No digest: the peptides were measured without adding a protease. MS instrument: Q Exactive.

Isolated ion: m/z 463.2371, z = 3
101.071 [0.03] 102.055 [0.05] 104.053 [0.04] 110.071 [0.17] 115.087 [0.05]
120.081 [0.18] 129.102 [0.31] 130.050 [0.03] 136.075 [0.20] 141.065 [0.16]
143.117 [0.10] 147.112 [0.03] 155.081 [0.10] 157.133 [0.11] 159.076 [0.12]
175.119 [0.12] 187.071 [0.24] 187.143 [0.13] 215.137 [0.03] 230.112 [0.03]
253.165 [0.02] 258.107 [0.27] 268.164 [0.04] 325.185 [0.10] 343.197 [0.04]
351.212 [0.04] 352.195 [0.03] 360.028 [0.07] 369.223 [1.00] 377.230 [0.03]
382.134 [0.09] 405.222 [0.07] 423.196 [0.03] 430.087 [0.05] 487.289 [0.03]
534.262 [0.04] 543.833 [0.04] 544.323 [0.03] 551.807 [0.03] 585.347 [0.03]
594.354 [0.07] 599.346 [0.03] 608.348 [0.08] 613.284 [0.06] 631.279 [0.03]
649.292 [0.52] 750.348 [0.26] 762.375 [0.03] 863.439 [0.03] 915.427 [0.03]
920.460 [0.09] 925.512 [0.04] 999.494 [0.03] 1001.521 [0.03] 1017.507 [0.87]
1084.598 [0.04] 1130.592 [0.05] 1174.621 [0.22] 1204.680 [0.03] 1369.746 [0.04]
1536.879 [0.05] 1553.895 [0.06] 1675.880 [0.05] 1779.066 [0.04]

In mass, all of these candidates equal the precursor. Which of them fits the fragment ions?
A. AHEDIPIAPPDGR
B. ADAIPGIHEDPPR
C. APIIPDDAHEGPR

B - ADAIPGIHEDPPR.

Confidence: 99%
Peak assignments:
* 175.119 = y1
* 369.223 = y3
* 750.348 = y6
* 863.439 = y7
* 920.460 = y8
* 1017.507 = y9
* 1130.592 = y10
* 187.071 = b2
* 258.107 = b3
* 351.212 = y3-H2O
* 352.195 = y3-NH3
* 999.494 = y9-H2O
* 159.076 = a2
* 230.112 = a3
* 155.081 = PG internal
* 268.164 = IPG internal
* 382.134 = HED internal
* 405.222 = PGIH internal
* 534.262 = PGIHE internal
* 649.292 = PGIHED internal
* 102.055 = imm. E
* 110.071 = imm. H